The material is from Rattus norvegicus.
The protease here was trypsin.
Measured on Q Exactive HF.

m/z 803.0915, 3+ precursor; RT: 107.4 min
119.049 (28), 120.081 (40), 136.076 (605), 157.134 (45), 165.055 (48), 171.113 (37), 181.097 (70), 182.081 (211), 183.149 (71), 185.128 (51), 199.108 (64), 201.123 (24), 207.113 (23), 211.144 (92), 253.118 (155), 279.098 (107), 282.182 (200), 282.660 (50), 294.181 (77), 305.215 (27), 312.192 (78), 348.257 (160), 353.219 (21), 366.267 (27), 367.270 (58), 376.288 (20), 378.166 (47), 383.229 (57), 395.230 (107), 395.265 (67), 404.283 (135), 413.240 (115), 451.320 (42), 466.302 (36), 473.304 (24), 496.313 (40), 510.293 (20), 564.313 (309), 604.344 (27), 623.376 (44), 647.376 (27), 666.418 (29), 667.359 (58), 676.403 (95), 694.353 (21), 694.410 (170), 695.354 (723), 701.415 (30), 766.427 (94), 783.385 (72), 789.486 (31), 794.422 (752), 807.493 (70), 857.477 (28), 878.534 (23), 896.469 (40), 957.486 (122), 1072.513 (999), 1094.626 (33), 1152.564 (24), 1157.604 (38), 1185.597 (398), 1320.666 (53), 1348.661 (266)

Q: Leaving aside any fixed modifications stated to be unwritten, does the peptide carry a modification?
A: Yes, as follows: a TMTpro tag on the N-terminus and carbamidomethylation on C2.

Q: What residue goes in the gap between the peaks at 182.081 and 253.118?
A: Spacing 71.037 -> alanine (A), residue mass 71.037.

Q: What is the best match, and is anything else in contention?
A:
  [TMTpro]-VC[Carbamidomethyl]MVYDLYPTLTPLAIAY (99%)

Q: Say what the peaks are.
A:
136.076 → imm Y
157.134 → internal LA-CO
171.113 → internal PT-CO
181.097 → internal PT-H2O
182.081 → y_1
183.149 → internal PL-CO
185.128 → internal LA
199.108 → internal PT
211.144 → internal PL
253.118 → y_2
279.098 → internal YD
282.182 → internal PLA
294.181 → internal PTL-H2O
305.215 → cleaved tag
312.192 → internal PTL
376.288 → a_1
378.166 → internal VYD
383.229 → internal TPLA
395.265 → internal PLAI
404.283 → b_1
413.240 → internal PTLT
466.302 → internal PLAIA
510.293 → internal PTLTP
564.313 → b_2
623.376 → internal PTLTPL
647.376 → y_6
667.359 → a_3
695.354 → b_3
766.427 → a_4
794.422 → b_4
957.486 → b_5
1072.513 → b_6
1157.604 → a_7
1185.597 → b_7
1320.666 → a_8
1348.661 → b_8

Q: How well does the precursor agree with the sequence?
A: The theoretical value, m/z 803.0919, yields a relative error of -0.5 ppm.

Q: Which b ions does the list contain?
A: b1, b2, b3, b4, b5, b6, b7 and b8.